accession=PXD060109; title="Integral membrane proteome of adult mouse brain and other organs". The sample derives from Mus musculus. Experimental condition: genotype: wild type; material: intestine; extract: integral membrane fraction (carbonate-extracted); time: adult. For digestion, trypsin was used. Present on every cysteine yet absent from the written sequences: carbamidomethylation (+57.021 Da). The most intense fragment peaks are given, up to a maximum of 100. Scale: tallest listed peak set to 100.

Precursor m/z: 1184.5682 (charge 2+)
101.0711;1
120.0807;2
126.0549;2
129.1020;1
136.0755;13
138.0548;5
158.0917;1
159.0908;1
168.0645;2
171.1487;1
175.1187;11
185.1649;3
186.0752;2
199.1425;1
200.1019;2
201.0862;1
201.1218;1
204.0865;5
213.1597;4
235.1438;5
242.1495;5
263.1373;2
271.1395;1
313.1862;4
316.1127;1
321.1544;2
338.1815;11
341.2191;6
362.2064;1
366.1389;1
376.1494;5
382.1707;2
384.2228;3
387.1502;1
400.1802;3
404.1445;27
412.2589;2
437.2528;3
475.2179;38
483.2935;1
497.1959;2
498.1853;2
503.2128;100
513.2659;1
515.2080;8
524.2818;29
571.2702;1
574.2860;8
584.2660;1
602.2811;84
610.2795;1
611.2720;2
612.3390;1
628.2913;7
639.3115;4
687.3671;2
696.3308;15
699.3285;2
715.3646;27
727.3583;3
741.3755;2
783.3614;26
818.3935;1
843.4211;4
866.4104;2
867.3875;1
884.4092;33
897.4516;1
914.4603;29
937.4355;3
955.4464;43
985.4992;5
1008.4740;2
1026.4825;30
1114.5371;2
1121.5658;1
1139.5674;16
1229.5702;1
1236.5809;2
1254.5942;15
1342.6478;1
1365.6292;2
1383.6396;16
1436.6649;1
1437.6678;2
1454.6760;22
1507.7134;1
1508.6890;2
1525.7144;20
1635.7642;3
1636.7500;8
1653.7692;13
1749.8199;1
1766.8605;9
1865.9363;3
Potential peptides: {"(-17.03)-QEYVVIQAAEDLAATSGDSVYR": "99%"}
Modifications: cyclisation to pyroglutamate on the N-terminus
Molecular formula: C103H158N26O38
Calculated monoisotopic mass: 2367.1230 Da
Mass error: -0.5 ppm
Intensity explained: 92%
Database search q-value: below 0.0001
Observed mass: 2367.122 Da
Order not shown by the fragments: Q1-Y3
Annotated peaks: 503.21 [b4+], 602.28 [b5+], 955.45 [y9+], 475.22 [a4+], 884.41 [y8+], 1026.48 [y10+], 524.28 [y4+], 914.46 [b8+], 404.14 [b3+], 715.36 [b6+], 783.36 [y7+], 1454.68 [y14+], 1525.71 [y15+], 1139.57 [y11+], 1383.64 [y13+], 696.33 [y6+], 1254.59 [y12+], 136.08 [immonium Y], 1653.77 [y16+], 338.18 [y2+], 175.12 [y1+], 1766.86 [y17+], 1636.75 [y16-NH3+], 574.29 [a5+], 341.22 [int VIQ], 235.14 [int YV-CO], 376.15 [a3+], 985.50 [b9+], 242.15 [int IQ], 843.42 [b7+], 313.19 [int IQA], 213.16 [int VI], 639.31 [y5+], 185.16 [int VI-CO], 437.25 [y3+], 1635.76 [y16-H2O+], 400.18 [int QAAE], 1865.94 [y18+], 937.44 [y9-H2O+], 384.22 [int IQAA], 1114.54 [b10+], 1008.47 [y10-H2O+], 1508.69 [y15-NH3+], 200.10 [int QA], 1365.63 [y13-H2O+], 321.15 [y2-NH3+], 687.37 [a6+], 263.14 [int YV], 1437.67 [y14-H2O+ isotope], 1236.58 [y12-H2O+], 1436.66 [y14-H2O+], 1121.57 [y11-H2O+], 101.07 [immonium Q], 271.14 [int QAA], 584.27 [b5-H2O+], 1507.71 [y15-H2O+], 867.39 [y8-NH3+], 1229.57 [b11+], 316.11 [int AED], 201.09 [int AE], 362.21 [int YVV], 171.15 [int VV-CO], 1342.65 [b12+], 1749.82 [y17-NH3+], 199.14 [int VV], 158.09 [y1-NH3+], 387.15 [int AAED]